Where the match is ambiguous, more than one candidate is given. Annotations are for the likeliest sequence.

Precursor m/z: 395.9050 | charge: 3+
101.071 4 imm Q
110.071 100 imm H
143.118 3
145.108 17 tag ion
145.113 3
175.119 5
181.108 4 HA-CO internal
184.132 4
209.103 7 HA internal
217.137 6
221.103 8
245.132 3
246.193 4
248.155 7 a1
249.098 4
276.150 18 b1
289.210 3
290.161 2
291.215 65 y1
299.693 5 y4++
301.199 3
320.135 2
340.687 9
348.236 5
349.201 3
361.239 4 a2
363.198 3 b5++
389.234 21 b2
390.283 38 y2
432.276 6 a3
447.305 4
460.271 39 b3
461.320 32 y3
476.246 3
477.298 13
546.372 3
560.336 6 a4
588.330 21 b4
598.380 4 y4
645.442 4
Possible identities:
#1 (itraq4)-MLAQHAVK(itraq4) (near certain)
Precursor error: -1.0 ppm | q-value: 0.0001 | Observed mass: 1184.693 Da | Order not shown by the fragments: none

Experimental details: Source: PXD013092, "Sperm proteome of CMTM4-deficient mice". Source species: Mus musculus. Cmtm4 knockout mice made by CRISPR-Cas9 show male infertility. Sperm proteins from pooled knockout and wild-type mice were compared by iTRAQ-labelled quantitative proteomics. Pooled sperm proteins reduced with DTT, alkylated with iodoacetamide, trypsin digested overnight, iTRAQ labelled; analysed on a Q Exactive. Experimental condition: material: sperm; itraq mix: Cmtm4 knockout and wild type. Proteins were digested with trypsin. Data acquired on Q Exactive.